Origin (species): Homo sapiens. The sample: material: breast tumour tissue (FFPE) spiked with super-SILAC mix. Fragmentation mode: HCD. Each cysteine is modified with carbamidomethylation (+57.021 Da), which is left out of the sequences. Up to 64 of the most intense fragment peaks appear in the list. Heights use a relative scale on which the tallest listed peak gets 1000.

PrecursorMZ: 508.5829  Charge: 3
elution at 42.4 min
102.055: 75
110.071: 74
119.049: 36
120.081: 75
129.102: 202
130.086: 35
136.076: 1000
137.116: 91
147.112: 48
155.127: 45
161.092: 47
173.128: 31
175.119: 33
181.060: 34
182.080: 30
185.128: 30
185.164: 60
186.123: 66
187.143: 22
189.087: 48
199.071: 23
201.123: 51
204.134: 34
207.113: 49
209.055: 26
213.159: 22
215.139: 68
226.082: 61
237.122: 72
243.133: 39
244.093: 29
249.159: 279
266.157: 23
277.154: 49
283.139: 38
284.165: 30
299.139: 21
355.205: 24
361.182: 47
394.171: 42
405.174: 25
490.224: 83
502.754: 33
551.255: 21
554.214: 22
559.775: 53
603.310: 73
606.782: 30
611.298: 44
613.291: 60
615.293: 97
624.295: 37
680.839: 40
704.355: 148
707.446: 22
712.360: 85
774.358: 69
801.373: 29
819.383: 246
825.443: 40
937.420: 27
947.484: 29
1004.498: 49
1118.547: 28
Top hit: YLENGKDTLERAD, 0.99
Calculated monoisotopic mass: 1522.7264 Da
Error: +0.3 ppm
Observed mass: 1522.727 Da
Labelled peaks:
102.055: 75 immonium E
110.071: 74 ?
119.049: 36 ?
120.081: 75 ?
129.102: 202 ?
130.086: 35 ?
136.076: 1000 immonium Y
137.116: 91 ?
147.112: 48 ?
155.127: 45 ?
161.092: 47 ?
173.128: 31 ?
175.119: 33 ?
181.060: 34 ?
182.080: 30 ?
185.128: 30 ?
185.164: 60 ?
186.123: 66 internal GK
187.143: 22 internal TL-CO
189.087: 48 ?
199.071: 23 ?
201.123: 51 ?
204.134: 34 ?
207.113: 49 ?
209.055: 26 ?
213.159: 22 ?
215.139: 68 internal TL
226.082: 61 internal EN-H2O
237.122: 72 ?
243.133: 39 internal LE
244.093: 29 internal EN
249.159: 279 a(2)
266.157: 23 ?
277.154: 49 b(2)
283.139: 38 ?
284.165: 30 ?
299.139: 21 ?
355.205: 24 ?
361.182: 47 y(3)
394.171: 42 ?
405.174: 25 ?
490.224: 83 y(4)
502.754: 33 y(9) 2+
551.255: 21 ?
554.214: 22 ?
559.775: 53 y(10) 2+
603.310: 73 y(5)
606.782: 30 ?
611.298: 44 ?
613.291: 60 ?
615.293: 97 y(11)-H2O 2+
624.295: 37 y(11) 2+
680.839: 40 y(12) 2+
704.355: 148 y(6)
707.446: 22 ?
712.360: 85 ?
774.358: 69 ?
801.373: 29 y(7)-H2O
819.383: 246 y(7)
825.443: 40 ?
937.420: 27 ?
947.484: 29 y(8)
1004.498: 49 y(9)
1118.547: 28 y(10)